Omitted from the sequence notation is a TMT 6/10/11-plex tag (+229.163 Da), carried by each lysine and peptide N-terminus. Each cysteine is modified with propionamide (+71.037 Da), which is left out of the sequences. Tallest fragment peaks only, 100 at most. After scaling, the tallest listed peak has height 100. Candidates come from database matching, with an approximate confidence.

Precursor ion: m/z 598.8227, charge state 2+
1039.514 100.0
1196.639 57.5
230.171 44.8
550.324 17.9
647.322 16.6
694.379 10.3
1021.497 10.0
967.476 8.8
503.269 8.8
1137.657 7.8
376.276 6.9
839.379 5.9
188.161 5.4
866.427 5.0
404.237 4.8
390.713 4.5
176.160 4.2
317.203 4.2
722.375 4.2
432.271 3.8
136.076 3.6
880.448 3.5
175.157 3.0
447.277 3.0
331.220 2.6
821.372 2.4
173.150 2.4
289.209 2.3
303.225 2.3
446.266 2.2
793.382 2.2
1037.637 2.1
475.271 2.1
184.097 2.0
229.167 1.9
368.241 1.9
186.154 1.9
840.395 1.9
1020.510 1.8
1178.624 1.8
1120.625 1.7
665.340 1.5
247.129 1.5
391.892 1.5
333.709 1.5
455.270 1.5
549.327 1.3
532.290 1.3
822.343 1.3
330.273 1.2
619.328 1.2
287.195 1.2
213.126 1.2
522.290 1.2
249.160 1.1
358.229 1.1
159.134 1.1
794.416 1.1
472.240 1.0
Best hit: SSAGDCK (very high)
Modifications: only the fixed ones | Molecular formula: C43[13C]8H87N11[15N]2O17S | Theoretical neutral mass: 1195.6273 Da | Mass error: +3.0 ppm | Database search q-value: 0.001 | Protein match: Disintegrin and metalloproteinase domain-containing protein 11 (Adam11, Q9R1V4) | Residues: 391-397 | Taxon: Mus musculus | Neutral mass: 1195.631 Da
Matched peaks:
| m/z | ion |
|---|---|
| 376.276 | y1 |
| 550.324 | y2 |
| 665.340 | y3 |
| 722.375 | y4 |
| 880.448 | y6 |
| 317.203 | b1 |
| 404.237 | b2 |
| 475.271 | b3 |
| 532.290 | b4 |
| 647.322 | b5 |
| 821.372 | b6 |
| 289.209 | a1 |
| 447.277 | a3 |
| 619.328 | a5 |
| 1196.639 | precursor |
| 230.171 | tag ion |

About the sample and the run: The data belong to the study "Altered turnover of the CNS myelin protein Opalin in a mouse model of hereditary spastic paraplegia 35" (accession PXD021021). The sample is from Mus musculus. Experimental condition: material: brain myelin; mixed conditions: wild type and FA2H knockout at 6, 13 and 17 months. Digestion enzyme: trypsin. Instrument used: LTQ Orbitrap Velos. Charge deconvolution was applied to those fragments whose charge was readable.